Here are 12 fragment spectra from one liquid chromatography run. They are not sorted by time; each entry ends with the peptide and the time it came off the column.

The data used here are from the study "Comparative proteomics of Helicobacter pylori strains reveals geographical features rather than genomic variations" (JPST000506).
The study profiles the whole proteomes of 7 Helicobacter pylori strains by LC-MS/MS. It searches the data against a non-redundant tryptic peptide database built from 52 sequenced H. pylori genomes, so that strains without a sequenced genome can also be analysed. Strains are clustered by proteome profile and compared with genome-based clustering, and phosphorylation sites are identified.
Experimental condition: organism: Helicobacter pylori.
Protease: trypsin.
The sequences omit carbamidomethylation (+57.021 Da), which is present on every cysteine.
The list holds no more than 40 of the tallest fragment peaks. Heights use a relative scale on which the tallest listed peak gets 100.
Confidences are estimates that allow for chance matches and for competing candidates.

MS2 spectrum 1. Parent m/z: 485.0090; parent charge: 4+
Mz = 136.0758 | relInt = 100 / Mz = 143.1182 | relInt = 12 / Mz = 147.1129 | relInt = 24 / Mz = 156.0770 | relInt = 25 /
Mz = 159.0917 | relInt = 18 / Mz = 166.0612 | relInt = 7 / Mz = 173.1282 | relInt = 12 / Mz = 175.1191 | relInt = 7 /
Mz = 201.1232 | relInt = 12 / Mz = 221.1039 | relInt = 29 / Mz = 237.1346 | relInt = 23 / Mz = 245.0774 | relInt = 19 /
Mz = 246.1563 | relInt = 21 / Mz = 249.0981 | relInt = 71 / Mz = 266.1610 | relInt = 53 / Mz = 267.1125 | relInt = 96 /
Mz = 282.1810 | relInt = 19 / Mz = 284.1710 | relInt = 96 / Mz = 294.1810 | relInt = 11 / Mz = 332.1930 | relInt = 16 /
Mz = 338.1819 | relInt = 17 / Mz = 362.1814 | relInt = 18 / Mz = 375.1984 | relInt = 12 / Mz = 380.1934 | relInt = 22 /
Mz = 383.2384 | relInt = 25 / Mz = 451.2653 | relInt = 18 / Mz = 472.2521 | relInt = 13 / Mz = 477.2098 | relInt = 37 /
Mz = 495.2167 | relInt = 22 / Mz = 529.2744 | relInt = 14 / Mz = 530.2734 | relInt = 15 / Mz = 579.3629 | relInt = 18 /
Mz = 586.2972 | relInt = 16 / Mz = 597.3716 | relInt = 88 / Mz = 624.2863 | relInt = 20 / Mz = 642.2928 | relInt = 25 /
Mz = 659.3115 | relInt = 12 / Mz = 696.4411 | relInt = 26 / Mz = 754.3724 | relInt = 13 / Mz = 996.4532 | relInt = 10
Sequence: EHLDFKDEQVVLTVHK
Est. probability: 99%
Ions assigned: 267.1125 -> b2; 284.1710 -> y2; 597.3716 -> y5; 249.0981 -> b2-H2O; 266.1610 -> y2-H2O; 477.2098 -> b4-H2O; 696.4411 -> y6; 383.2384 -> y3; 642.2928 -> b5; 147.1129 -> y1; 237.1346 -> VH internal; 380.1934 -> b3; 495.2167 -> b4; 624.2863 -> b5-H2O; 245.0774 -> DE internal; 579.3629 -> y5-H2O; 362.1814 -> b3-H2O; 451.2653 -> LTVH internal; 338.1819 -> TVH internal; 173.1282 -> TV-CO internal; 201.1232 -> TV internal; 996.4532 -> b8-H2O
Retention time: 29.2 min

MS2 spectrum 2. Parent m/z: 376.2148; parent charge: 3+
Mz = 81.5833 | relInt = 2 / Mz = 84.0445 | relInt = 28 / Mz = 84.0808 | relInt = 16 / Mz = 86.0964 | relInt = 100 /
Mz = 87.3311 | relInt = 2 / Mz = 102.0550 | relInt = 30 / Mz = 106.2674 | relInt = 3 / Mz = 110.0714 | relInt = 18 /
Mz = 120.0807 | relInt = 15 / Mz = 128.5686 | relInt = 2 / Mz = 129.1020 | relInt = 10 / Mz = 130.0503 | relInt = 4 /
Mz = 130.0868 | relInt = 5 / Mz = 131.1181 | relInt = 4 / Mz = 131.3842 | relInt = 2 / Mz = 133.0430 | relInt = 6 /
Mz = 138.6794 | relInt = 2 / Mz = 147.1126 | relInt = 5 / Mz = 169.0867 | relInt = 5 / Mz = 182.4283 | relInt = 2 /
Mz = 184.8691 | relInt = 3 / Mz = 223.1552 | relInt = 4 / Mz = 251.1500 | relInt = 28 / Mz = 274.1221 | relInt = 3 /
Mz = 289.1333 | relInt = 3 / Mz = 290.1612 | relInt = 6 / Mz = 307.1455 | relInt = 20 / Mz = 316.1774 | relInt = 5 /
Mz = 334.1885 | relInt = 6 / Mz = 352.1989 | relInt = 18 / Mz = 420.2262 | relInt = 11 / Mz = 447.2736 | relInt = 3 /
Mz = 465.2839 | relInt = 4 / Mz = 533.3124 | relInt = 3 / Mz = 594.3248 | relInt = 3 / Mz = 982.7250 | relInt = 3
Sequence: HLTIELLCK
Est. probability: 99%
Ions assigned: 86.0964 -> L/I immonium; 102.0550 -> E immonium; 251.1500 -> b2; 84.0445 -> E-H2O immonium; 307.1455 -> y2; 352.1989 -> b3; 110.0714 -> H immonium; 84.0808 -> K-NH3 immonium; 420.2262 -> y3; 129.1020 -> y1-H2O; 133.0430 -> C(cam) immonium; 334.1885 -> b3-H2O; 147.1126 -> y1; 130.0868 -> y1-NH3; 465.2839 -> b4; 223.1552 -> a2; 533.3124 -> y4; 289.1333 -> y2-H2O; 274.1221 -> LC internal; 447.2736 -> b4-H2O; 594.3248 -> b5
Retention time: 40.7 min

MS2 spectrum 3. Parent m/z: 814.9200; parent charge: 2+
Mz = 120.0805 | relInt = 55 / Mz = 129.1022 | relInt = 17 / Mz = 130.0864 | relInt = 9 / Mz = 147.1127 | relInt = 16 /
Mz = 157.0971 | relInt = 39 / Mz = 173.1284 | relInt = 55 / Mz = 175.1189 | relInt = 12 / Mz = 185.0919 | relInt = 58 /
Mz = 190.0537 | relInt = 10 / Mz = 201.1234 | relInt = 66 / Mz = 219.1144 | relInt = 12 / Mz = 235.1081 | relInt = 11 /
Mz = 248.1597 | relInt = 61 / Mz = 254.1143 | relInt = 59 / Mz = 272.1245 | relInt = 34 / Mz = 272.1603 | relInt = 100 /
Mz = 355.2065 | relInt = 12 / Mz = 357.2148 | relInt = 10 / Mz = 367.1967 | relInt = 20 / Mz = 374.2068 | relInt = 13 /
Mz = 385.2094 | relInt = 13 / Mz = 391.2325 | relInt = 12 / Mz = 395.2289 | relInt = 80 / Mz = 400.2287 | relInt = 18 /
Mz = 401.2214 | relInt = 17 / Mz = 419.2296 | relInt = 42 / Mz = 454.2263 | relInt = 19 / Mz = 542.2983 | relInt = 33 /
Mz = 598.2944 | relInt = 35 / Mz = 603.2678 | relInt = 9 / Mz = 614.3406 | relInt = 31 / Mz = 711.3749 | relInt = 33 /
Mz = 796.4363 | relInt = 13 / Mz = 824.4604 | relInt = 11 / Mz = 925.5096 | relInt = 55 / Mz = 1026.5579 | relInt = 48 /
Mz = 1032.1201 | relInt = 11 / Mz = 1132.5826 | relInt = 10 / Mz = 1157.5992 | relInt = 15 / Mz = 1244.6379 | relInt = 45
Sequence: SPSLSMTTIINEHAK
Est. probability: 99%
Ions assigned: 201.1234 -> y2-NH3; 254.1143 -> b3-H2O; 185.0919 -> b2; 925.5096 -> y8; 1026.5579 -> y9; 1244.6379 -> y11; 157.0971 -> a2; 598.2944 -> y5; 272.1245 -> b3; 711.3749 -> y6; 367.1967 -> b4-H2O; 454.2263 -> b5-H2O; 129.1022 -> y1-H2O; 147.1127 -> y1; 1157.5992 -> y10; 385.2094 -> b4; 355.2065 -> y3; 824.4604 -> y7; 357.2148 -> a4; 130.0864 -> y1-NH3
Retention time: 51.2 min

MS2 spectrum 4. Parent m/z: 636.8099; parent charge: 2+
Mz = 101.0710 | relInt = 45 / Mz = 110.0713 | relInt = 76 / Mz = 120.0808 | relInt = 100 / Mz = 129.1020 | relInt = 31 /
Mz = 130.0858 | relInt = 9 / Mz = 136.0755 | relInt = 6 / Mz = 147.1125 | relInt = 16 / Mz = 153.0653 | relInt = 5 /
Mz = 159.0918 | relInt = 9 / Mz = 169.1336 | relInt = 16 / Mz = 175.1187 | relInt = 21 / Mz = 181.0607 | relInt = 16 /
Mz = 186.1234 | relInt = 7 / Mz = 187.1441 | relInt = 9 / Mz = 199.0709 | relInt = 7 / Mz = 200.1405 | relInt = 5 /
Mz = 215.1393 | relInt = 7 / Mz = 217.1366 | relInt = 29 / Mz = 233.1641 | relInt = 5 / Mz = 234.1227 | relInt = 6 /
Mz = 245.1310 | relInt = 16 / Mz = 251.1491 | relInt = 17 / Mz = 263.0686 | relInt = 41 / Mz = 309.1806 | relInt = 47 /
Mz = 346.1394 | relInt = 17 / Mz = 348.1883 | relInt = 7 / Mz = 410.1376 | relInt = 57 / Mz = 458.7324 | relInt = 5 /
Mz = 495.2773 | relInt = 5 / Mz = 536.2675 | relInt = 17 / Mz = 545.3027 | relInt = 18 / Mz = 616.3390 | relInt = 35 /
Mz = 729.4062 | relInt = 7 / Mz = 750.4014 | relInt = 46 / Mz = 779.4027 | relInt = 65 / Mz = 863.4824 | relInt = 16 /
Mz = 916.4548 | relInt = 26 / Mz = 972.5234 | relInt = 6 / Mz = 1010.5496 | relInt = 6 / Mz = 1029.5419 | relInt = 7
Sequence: M[Oxidation]DFITITSSNK
Est. probability: 99%
Ions assigned: 120.0808 -> F immonium; 410.1376 -> b3; 750.4014 -> y7; 263.0686 -> b2; 129.1020 -> y1-H2O; 536.2675 -> y5; 346.1394 -> b3-CH4SO; 863.4824 -> y8; 147.1125 -> y1; 130.0858 -> y1-NH3; 348.1883 -> y3; 199.0709 -> b2-CH4SO; 1010.5496 -> y9
Likely interfering peptide: LMLHYAGELAR, charge 2, m/z 637.34; its peaks: 175.1187 -> y1; 245.1310 -> b2; 495.2773 -> b4; 545.3027 -> y5; 616.3390 -> y6; 779.4027 -> y7; 1029.5419 -> y9
Retention time: 17.2 min

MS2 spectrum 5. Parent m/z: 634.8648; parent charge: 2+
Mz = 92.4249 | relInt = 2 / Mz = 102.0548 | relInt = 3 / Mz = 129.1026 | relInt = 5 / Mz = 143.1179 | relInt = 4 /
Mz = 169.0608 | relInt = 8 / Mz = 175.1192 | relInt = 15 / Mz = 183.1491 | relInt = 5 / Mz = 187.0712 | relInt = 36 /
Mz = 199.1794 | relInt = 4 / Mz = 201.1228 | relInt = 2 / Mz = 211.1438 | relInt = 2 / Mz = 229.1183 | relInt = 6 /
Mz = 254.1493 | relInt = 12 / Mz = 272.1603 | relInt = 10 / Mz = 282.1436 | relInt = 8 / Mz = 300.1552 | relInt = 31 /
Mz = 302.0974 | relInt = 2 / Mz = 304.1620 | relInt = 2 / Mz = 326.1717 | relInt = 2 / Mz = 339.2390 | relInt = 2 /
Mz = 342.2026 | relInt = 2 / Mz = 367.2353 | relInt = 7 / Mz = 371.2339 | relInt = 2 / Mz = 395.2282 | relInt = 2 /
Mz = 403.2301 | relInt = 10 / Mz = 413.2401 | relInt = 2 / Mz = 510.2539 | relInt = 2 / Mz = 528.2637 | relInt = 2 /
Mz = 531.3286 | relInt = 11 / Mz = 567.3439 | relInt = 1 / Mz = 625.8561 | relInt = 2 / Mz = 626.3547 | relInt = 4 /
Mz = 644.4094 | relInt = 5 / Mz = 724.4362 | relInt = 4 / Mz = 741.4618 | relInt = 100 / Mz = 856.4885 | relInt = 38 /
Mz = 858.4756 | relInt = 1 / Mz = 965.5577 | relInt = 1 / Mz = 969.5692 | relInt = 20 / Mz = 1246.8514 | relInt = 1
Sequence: EGIIDPLKVER
Est. probability: 99%
Ions assigned: 741.4618 -> y6; 856.4885 -> y7; 187.0712 -> b2; 300.1552 -> b3; 969.5692 -> y8; 175.1192 -> y1; 531.3286 -> y4; 403.2301 -> y3; 272.1603 -> a3; 282.1436 -> b3-H2O; 169.0608 -> b2-H2O; 229.1183 -> ID internal; 644.4094 -> y5; 183.1491 -> PL-CO internal; 626.3547 -> parent-NH3 2+; 724.4362 -> y6-NH3; 102.0548 -> a1; 395.2282 -> b4-H2O; 304.1620 -> y2; 510.2539 -> b5-H2O; 211.1438 -> PL internal; 625.8561 -> parent-H2O 2+; 342.2026 -> IID internal; 371.2339 -> y6 2+; 528.2637 -> b5; 413.2401 -> b4; 201.1228 -> ID-CO internal; 339.2390 -> PLK internal; 326.1717 -> IDP internal; 965.5577 -> b9
Retention time: 34.9 min

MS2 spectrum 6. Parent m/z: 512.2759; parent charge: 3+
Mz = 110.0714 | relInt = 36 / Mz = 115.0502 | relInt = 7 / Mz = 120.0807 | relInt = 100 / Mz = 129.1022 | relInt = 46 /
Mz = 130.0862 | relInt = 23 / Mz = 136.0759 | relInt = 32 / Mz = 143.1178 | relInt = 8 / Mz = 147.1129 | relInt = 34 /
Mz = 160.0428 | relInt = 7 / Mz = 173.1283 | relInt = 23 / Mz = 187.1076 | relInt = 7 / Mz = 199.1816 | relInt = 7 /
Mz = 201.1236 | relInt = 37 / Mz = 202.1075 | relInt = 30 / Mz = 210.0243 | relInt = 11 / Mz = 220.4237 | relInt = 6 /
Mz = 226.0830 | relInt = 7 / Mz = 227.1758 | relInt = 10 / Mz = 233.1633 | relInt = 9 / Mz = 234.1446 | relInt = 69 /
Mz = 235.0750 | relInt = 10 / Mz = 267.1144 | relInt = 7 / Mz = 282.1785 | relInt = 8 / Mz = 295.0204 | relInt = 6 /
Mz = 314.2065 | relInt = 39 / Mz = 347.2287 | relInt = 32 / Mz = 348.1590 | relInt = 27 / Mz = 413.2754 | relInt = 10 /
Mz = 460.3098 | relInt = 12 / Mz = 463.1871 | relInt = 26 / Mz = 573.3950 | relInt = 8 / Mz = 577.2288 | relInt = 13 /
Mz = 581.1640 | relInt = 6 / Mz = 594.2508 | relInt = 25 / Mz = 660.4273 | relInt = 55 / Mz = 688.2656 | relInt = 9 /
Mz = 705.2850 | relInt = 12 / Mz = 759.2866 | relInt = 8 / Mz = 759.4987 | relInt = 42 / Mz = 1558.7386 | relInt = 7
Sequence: M[Oxidation]SLDNQAVSILISK
Est. probability: 99%
Ions assigned: 234.1446 -> y2; 660.4273 -> y6; 129.1022 -> y1-H2O; 759.4987 -> y7; 314.2065 -> SIL internal; 201.1236 -> SL internal; 147.1129 -> y1; 347.2287 -> y3; 348.1590 -> b3; 463.1871 -> b4; 173.1283 -> SL-CO internal; 130.0862 -> y1-NH3; 577.2288 -> b5; 705.2850 -> b6; 460.3098 -> y4; 235.0750 -> b2; 413.2754 -> VSIL internal; 227.1758 -> IL internal; 688.2656 -> b6-NH3; 573.3950 -> y5; 199.1816 -> IL-CO internal; 187.1076 -> VS internal
Retention time: 96.9 min

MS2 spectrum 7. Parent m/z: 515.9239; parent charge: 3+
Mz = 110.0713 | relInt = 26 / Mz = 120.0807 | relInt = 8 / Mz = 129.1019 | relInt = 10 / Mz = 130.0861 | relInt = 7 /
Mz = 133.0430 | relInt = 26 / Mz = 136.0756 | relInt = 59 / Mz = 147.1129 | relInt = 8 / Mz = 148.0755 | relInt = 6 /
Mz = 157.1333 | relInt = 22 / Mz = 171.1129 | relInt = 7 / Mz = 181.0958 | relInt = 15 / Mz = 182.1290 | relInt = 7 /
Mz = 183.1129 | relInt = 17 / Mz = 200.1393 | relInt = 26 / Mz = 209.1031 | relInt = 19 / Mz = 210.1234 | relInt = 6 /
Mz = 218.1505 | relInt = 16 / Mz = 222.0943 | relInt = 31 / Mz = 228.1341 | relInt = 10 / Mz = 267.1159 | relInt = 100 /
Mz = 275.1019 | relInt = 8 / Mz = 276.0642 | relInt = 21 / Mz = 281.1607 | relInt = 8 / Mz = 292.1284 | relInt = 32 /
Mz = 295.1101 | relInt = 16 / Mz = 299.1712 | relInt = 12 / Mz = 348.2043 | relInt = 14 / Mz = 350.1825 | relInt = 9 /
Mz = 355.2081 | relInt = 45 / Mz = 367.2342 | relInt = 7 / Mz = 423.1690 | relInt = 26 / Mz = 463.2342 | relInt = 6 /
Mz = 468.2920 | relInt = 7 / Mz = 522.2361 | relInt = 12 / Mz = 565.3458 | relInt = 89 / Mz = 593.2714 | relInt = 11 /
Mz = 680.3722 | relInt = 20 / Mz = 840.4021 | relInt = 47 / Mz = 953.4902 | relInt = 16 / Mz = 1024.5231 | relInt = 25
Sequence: MYQVAICDPIHAK
Est. probability: 99%
Ions assigned: 267.1159 -> a2; 565.3458 -> y5; 136.0756 -> Y immonium; 840.4021 -> y7; 355.2081 -> y3; 292.1284 -> YQ internal; 423.1690 -> b3; 110.0713 -> H immonium; 133.0430 -> C(cam) immonium; 200.1393 -> y2-H2O; 1024.5231 -> y9; 276.0642 -> CD internal; 680.3722 -> y6; 209.1031 -> HA internal; 953.4902 -> y8; 218.1505 -> y2; 295.1101 -> b2; 348.2043 -> PIH internal; 522.2361 -> b4; 299.1712 -> QVA internal; 593.2714 -> b5; 228.1341 -> QV internal; 129.1019 -> y1-H2O; 147.1129 -> y1; 468.2920 -> y4; 171.1129 -> VA internal; 130.0861 -> y1-NH3
Retention time: 39.3 min

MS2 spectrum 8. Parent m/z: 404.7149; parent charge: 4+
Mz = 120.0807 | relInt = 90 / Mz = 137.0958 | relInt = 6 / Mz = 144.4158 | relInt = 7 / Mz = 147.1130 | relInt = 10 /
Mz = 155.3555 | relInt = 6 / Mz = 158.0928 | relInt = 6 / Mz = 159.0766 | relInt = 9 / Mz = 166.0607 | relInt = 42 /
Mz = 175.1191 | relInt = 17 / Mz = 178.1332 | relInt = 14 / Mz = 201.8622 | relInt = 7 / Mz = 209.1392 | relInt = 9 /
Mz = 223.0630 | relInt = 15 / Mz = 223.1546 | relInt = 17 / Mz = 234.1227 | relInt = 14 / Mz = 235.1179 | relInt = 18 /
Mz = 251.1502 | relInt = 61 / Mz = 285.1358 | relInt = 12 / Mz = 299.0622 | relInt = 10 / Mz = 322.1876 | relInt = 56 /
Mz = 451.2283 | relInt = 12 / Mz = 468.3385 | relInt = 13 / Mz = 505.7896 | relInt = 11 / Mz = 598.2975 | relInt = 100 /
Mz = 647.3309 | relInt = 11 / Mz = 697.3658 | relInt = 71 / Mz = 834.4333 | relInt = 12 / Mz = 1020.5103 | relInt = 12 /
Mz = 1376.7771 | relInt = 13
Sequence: VLHFTSPHVFEFR
Est. probability: 99%
Ions assigned: 598.2975 -> y4; 120.0807 -> F immonium; 697.3658 -> y5; 251.1502 -> LH internal; 322.1876 -> y2; 235.1179 -> PH internal; 175.1191 -> y1; 223.1546 -> LH-CO internal; 285.1358 -> HF internal; 834.4333 -> y6; 451.2283 -> y3; 158.0928 -> y1-NH3
Retention time: 85.3 min

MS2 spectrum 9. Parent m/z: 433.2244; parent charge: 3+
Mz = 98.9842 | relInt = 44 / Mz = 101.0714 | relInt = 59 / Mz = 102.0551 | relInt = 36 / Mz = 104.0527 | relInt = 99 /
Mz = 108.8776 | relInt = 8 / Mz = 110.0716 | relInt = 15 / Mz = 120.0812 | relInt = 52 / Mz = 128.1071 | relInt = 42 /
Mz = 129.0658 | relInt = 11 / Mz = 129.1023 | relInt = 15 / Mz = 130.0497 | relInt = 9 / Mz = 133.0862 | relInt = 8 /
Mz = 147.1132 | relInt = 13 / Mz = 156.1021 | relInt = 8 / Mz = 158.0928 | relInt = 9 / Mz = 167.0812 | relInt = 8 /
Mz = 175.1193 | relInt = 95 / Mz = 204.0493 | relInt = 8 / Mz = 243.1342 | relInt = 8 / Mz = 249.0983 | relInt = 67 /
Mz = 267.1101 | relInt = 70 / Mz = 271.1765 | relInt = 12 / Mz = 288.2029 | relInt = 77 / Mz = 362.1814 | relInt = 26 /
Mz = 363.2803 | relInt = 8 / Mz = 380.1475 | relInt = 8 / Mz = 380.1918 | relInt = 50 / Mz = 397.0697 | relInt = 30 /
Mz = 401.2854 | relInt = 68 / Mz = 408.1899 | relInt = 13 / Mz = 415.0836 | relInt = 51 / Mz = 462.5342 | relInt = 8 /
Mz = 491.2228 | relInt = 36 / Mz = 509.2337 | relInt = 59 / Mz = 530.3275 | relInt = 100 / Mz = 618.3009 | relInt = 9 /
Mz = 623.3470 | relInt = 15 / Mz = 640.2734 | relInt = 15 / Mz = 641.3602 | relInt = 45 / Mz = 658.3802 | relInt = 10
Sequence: EHLEMQELLR
Est. probability: 99%
Ions assigned: 530.3275 -> y4; 104.0527 -> M immonium; 175.1193 -> y1; 288.2029 -> y2; 267.1101 -> b2; 401.2854 -> y3; 249.0983 -> b2-H2O; 509.2337 -> b4; 101.0714 -> Q immonium; 380.1918 -> b3; 641.3602 -> y5-NH3; 102.0551 -> a1; 491.2228 -> b4-H2O; 362.1814 -> b3-H2O; 110.0716 -> H immonium; 640.2734 -> b5; 271.1765 -> y2-NH3; 658.3802 -> y5; 158.0928 -> y1-NH3; 243.1342 -> LE internal
Retention time: 51.4 min

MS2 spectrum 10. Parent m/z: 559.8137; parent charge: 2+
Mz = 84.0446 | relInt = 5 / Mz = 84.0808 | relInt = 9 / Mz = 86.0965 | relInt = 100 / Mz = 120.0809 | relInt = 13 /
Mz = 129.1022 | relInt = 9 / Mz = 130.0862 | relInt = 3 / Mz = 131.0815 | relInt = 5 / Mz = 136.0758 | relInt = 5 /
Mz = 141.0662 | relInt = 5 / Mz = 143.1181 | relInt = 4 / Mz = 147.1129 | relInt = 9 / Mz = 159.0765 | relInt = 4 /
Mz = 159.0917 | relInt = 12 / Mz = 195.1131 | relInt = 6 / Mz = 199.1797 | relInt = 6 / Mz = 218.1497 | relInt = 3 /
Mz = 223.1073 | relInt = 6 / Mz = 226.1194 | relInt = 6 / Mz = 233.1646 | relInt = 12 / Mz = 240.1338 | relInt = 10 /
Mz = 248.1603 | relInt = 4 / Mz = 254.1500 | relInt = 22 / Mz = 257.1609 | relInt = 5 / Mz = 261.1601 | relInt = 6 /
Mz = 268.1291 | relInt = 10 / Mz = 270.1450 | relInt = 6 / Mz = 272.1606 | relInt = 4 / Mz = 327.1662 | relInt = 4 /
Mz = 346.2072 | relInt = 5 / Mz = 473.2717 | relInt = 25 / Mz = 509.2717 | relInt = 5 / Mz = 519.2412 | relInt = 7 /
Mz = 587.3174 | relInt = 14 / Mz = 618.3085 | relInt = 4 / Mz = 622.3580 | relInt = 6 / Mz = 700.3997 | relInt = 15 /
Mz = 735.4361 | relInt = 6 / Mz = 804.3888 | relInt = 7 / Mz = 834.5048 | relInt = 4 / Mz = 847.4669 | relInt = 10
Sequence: GTLFINPQTK
Est. probability: 99%
Ions assigned: 86.0965 -> L/I immonium; 473.2717 -> y4; 254.1500 -> b3-H2O; 700.3997 -> y6; 587.3174 -> y5; 120.0809 -> F immonium; 233.1646 -> LF-CO internal; 847.4669 -> y7; 84.0808 -> K-NH3 immonium; 129.1022 -> y1-H2O; 147.1129 -> y1; 261.1601 -> LF internal; 226.1194 -> PQ internal; 141.0662 -> b2-H2O; 131.0815 -> a2; 84.0446 -> Q-NH3 immonium; 159.0765 -> b2; 272.1606 -> b3; 327.1662 -> PQT internal; 248.1603 -> y2; 130.0862 -> y1-NH3
Retention time: 1.8 min

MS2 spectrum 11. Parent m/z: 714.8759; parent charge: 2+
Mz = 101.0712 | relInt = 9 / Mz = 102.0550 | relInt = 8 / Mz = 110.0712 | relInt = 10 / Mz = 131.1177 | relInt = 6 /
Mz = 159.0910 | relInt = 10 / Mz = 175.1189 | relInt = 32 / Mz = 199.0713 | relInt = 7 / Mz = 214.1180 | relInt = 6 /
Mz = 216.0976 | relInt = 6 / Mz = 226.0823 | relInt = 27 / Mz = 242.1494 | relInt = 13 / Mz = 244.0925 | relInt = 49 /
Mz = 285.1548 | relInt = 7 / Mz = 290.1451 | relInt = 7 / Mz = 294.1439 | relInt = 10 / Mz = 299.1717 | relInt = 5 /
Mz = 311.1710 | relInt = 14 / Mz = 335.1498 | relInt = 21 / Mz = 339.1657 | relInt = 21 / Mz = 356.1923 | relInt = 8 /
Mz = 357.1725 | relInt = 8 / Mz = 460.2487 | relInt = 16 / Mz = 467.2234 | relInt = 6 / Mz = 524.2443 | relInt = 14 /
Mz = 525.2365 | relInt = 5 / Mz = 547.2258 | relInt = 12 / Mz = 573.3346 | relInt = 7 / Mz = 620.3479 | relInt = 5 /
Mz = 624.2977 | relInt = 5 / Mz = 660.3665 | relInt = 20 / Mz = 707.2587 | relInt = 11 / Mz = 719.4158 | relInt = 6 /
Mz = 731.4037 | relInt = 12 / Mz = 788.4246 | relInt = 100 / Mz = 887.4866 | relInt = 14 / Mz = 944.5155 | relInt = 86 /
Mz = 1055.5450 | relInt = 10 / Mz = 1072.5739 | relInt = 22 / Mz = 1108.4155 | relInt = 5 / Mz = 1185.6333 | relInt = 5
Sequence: ENLQGVGASIGIDR
Est. probability: 99%
Ions assigned: 788.4246 -> y8; 944.5155 -> y10; 244.0925 -> b2; 175.1189 -> y1; 226.0823 -> b2-H2O; 1072.5739 -> y11; 339.1657 -> b3-H2O; 660.3665 -> y6; 460.2487 -> y4; 887.4866 -> y9; 524.2443 -> b5-H2O; 242.1494 -> LQ internal; 731.4037 -> y7; 1055.5450 -> y11-NH3; 101.0712 -> Q immonium; 357.1725 -> b3; 102.0550 -> a1; 356.1923 -> NLQ internal; 573.3346 -> y5; 290.1451 -> y2; 285.1548 -> QGV internal; 214.1180 -> GVG internal; 467.2234 -> b4-H2O; 216.0976 -> a2; 624.2977 -> b6-NH3; 299.1717 -> LQG internal
Retention time: 49.5 min

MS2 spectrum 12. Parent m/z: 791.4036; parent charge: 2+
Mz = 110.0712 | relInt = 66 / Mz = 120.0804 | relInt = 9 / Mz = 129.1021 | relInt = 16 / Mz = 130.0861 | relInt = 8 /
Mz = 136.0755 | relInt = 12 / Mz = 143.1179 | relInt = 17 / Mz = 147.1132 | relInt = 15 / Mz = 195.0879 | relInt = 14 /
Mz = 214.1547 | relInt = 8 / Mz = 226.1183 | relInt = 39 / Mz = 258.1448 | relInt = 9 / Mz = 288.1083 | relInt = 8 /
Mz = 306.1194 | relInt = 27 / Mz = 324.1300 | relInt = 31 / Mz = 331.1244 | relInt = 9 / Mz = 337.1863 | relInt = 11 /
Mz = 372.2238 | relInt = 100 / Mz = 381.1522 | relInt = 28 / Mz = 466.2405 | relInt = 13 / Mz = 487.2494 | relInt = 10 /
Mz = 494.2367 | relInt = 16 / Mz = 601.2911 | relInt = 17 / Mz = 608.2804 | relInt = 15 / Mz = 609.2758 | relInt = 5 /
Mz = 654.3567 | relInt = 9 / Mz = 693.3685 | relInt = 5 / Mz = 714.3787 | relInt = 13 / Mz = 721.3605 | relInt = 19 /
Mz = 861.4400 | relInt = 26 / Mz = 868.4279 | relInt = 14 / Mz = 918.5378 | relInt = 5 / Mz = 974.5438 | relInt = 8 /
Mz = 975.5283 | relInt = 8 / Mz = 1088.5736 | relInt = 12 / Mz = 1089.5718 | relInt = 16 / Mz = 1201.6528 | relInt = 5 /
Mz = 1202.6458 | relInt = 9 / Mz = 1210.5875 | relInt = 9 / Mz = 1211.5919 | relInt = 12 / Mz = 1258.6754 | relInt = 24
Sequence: GEHGLNIFINDPQK
Est. probability: 99%
Ions assigned: 372.2238 -> y3; 110.0712 -> H immonium; 226.1183 -> PQ internal; 324.1300 -> b3; 381.1522 -> b4; 306.1194 -> b3-H2O; 861.4400 -> y7; 1258.6754 -> y11; 721.3605 -> b7; 601.2911 -> y5; 129.1021 -> y1-H2O; 1089.5718 -> y9 isotope; 494.2367 -> b5; 608.2804 -> b6; 147.1132 -> y1; 195.0879 -> HG internal; 868.4279 -> b8; 714.3787 -> y6; 466.2405 -> a5; 1088.5736 -> y9; 1211.5919 -> b11 isotope; 487.2494 -> y4; 258.1448 -> y2-NH3; 1210.5875 -> b11; 120.0804 -> F immonium; 130.0861 -> y1-NH3; 974.5438 -> y8; 693.3685 -> a7; 1201.6528 -> y10
Retention time: 46.5 min